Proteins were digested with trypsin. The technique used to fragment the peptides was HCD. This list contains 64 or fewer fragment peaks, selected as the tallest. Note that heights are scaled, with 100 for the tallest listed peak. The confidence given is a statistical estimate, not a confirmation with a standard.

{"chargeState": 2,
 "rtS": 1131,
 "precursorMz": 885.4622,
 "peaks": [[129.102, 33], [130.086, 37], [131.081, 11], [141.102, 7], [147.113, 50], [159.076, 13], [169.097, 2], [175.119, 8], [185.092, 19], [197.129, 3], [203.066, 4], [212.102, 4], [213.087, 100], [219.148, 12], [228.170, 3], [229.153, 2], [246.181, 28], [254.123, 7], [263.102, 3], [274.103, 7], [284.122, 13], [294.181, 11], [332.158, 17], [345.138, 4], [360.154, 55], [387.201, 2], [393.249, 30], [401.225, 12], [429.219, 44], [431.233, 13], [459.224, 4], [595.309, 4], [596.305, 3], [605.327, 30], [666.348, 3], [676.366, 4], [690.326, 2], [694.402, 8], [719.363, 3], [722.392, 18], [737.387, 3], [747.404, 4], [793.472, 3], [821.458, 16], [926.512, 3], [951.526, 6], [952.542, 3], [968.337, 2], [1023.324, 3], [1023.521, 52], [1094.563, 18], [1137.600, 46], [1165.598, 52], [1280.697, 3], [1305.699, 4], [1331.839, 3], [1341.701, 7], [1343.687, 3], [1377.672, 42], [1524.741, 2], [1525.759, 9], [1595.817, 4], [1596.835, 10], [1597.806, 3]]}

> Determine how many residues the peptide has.
17 amino acid residues.

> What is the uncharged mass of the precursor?
It comes to 1768.910 Da, via (m/z − 1.00728) × 2.

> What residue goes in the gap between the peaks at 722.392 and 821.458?
Between the peaks lies a gap of 99.066, matching valine (V), for which the residue mass is 99.068.

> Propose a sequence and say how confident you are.
#1 SANRPPVVSDAAPDFVK (prob. 0.99)

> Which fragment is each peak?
{"int PD": 213.087, "int PDF": 360.154, "b10": 1023.521, "b12": 1165.598, "y1": 147.113, "a12": 1137.600, "b4": 429.219, "b14": 1377.672, "y1-NH3": 130.086, "y1-H2O": 129.102, "y3": 393.249, "y5": 605.327, "y2": 246.181, "int PD-CO": 185.092, "b7": 722.392, "b11": 1094.563, "b8": 821.458, "int APD": 284.122, "b2": 159.076, "a4": 401.225, "a2": 131.081, "int PPV": 294.181, "a7": 694.402, "int SDA": 274.103, "int AP-CO": 141.102, "y13": 1341.701, "int PPVVSD": 595.309, "y6": 676.366, "int SDAA": 345.138, "y7": 747.404, "int PDFV": 459.224, "int SD": 203.066, "y2-H2O": 228.170, "int PV": 197.129, "a8": 793.472, "int DF": 263.102, "b15": 1524.741, "y2-NH3": 229.153, "int AP": 169.097}

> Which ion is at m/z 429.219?
That's b4 at m/z 429.219, in other words the first 4 residues (SANR), charge 1+.

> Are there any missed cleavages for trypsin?
No site was missed.

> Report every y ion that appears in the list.
y1, y2, y3, y5, y6, y7 and y13.

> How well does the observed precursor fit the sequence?
A theoretical m/z of 885.4627 puts the error at -0.5 ppm.